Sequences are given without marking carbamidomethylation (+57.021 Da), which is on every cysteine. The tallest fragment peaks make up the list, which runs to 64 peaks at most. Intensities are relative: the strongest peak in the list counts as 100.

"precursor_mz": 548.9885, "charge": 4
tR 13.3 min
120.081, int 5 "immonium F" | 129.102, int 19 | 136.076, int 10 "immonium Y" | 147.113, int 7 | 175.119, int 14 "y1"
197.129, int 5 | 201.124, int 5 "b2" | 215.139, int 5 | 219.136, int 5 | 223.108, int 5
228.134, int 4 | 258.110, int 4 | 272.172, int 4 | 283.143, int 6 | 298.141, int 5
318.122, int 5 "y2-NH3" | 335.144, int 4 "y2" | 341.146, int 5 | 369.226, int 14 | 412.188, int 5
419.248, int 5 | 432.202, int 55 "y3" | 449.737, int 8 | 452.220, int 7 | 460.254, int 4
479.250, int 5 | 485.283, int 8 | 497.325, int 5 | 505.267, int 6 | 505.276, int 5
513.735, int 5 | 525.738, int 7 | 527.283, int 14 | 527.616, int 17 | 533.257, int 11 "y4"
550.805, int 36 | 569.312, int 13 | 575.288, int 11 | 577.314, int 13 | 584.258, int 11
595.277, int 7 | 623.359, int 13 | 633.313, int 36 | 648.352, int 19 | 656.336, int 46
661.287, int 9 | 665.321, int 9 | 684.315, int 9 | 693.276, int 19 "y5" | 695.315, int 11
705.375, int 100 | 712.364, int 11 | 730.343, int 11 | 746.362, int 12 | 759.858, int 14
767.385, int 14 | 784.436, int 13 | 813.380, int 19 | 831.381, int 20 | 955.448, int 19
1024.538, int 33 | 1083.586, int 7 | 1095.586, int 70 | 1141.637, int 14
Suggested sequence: LSYFYKHESCGQCTPCR
Confidence: probable, 90%
Formula: C93H137N27O29S3 | Calculated mass: 2191.9238 Da | Mass error: +0.5 ppm | Intensity explained: 14% | Residues the ladder does not order: L1-S2, Y3-Q12

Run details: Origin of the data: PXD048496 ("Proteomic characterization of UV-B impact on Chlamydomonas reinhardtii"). The sample was prepared from Chlamydomonas reinhardtii. Sample details: material: cells, membrane-enriched pellet; treatment: control (UV-B blocked); time: 16 h; medium: High Salt Medium. Proteins were proteolysed with trypsin. Instrument = Q Exactive HF.